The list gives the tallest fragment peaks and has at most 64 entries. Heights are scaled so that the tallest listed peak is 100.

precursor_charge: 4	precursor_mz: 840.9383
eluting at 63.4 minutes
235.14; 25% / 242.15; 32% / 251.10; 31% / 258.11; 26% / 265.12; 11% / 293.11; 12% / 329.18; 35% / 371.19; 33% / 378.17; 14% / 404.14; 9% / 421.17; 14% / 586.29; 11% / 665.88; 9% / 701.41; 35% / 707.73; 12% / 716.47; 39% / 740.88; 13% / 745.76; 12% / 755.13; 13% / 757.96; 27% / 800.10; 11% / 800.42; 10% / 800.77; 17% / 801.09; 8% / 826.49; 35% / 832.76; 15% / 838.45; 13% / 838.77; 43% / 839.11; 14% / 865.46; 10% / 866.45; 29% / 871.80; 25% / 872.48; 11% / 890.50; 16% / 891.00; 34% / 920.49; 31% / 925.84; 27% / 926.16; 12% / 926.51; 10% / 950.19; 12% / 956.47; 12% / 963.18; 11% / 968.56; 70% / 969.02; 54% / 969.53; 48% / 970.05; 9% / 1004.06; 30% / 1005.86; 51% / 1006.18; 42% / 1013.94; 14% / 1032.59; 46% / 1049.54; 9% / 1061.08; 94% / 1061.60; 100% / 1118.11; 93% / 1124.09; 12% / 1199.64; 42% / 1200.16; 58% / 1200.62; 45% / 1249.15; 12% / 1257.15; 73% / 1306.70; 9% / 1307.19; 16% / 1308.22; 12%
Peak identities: y9 (1061.60), y20++ (1061.08), y21++ (1118.11), y23++ (1257.15), y17++ (968.56), y19++ (1032.59), y22++ (1199.64), y6 (716.47), y14++ (826.49), b3 (329.18), y12++ (701.41), int IQE (371.19), int QI (242.15), y18++ (1004.06), y13++ (757.96), y25+++ (925.84), int QE (258.11), y24++ 13C (1307.19), y15++ (890.50), int YVD (378.17), int QEY (421.17), y23+++ (838.45), int EY (293.11), y20+++ (707.73), y21+++ (745.76), y22+++ (800.10), int EY-CO (265.12), b5 (586.29), y24++ (1306.70), y11++ (665.88)
Ranked matches:
* SQIQEYVDYNGGAGVQHIALRTEDIITTIR, probability 99%
Modifications: none
Elemental formula: C146H234N42O49
Calculated monoisotopic mass: 3359.7110 Da
Error: +3.9 ppm
Intensity explained: 57%
Bond coverage: 17 of 29
Neutral mass: 3359.724 Da

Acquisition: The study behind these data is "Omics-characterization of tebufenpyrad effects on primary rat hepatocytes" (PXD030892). Species of origin: Rattus norvegicus. The study examines how the pesticide and mitochondrial complex I inhibitor tebufenpyrad affects liver cells using proteomics. Primary rat hepatocytes were exposed for 24 hours to tebufenpyrad or a DMSO solvent control in triplicate, and both cell lysates and culture media (secretome) were analysed. Experimental condition: treatment: vehicle (DMSO); dose: 0 µM (1% DMSO); time: 24 h. The protease here was trypsin. The spectra were recorded on Q Exactive.